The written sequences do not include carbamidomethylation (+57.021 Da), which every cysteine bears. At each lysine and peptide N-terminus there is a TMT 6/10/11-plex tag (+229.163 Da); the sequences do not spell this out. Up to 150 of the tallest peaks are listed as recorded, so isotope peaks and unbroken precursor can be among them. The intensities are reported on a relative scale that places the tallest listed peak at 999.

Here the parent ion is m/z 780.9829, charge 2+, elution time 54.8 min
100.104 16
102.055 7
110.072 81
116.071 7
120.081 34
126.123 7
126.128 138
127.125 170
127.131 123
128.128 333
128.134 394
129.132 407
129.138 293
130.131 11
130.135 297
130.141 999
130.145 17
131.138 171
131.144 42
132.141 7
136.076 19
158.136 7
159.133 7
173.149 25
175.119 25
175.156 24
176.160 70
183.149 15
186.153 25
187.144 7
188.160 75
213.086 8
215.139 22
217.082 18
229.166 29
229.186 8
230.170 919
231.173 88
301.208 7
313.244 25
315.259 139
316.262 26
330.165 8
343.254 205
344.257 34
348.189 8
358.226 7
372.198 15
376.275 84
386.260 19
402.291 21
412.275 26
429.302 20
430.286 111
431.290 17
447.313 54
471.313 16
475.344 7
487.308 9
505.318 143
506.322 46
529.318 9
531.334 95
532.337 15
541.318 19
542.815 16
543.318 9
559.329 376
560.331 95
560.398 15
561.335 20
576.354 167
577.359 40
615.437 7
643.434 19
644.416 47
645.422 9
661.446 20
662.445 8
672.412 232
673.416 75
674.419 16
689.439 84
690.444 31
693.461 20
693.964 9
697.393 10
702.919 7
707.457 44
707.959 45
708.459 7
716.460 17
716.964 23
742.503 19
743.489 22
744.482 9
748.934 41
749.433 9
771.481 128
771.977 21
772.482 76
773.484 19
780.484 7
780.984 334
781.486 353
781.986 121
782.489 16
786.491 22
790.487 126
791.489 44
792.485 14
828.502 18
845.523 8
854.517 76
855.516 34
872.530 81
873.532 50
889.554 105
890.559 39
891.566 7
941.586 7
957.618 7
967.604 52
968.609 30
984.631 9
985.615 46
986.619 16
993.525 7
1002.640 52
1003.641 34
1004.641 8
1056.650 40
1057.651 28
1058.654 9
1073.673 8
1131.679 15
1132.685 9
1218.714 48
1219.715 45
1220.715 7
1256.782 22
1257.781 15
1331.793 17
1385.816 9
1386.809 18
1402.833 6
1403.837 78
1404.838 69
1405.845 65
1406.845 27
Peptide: LSEIVTLAKE (confidence 99%)
Elemental formula: C65[13C]8H127N13[15N]2O21
Share of listed intensity explained: 86%
Taxon: Mus musculus
Interpreted peaks:
ion	m/z
y2	505.318
y3	576.354
y4	689.439
y5	790.487
y6	889.554
y7	1002.640
y8	1131.679
y9	1218.714
b1	343.254
b2	430.286
b3	559.329
b4	672.412
b5	771.481
b6	872.530
b7	985.615
b8	1056.650
b9++	707.457
y2-H2O	487.308
y7-H2O	984.631
b2-H2O	412.275
b3-H2O	541.318
b6-H2O	854.517
b7-H2O	967.604
a1	315.259
a2	402.291
a3	531.334
a4	644.416
a5	743.489
a7	957.618
prec++	780.984
internal TL-CO	187.144
internal TL	215.139
internal SE	217.082
internal SEI	330.165
internal AK	429.302
internal TLAK	643.434
E immonium	102.055
cleaved tag	230.170
tag reporter	126.123
tag reporter	126.128
tag reporter	127.125
tag reporter	127.131
tag reporter	128.128
tag reporter	128.134
tag reporter	129.132
tag reporter	129.138
tag reporter	130.131
tag reporter	130.135
tag reporter	130.141
tag reporter	130.145
tag reporter	131.138
tag reporter	131.144
tag reporter 13C	132.141
cleaved tag 13C	231.173
a1 13C	316.262
b1 13C	344.257
b2 13C	431.290
y2 13C	506.322
a3 13C	532.337
b3 13C	560.331
b3 13C2	561.335
y3 13C	577.359
a4 13C	645.422
b4 13C	673.416
b4 13C2	674.419
y4 13C	690.444
b9++ 13C	707.959
b9++ 13C2	708.459
b5 13C	772.482
b5 13C2	773.484
prec++ 13C	781.486
prec++ 13C2	781.986
prec++ 13C3	782.489
y5 13C	791.489
y5 13C2	792.485
b6-H2O 13C	855.516
b6 13C	873.532
y6 13C	890.559
y6 13C2	891.566
b7-H2O 13C	968.609
b7 13C	986.619
y7 13C	1003.641
y7 13C2	1004.641
b8 13C	1057.651
b8 13C2	1058.654
y8 13C	1132.685
y9 13C	1219.715
y9 13C2	1220.715

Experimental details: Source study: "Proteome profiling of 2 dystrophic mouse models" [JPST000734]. Source species: Mus musculus. Enzymatic digestion was performed using trypsin. Mass spectrometer: Q Exactive. Fragmentation method: HCD.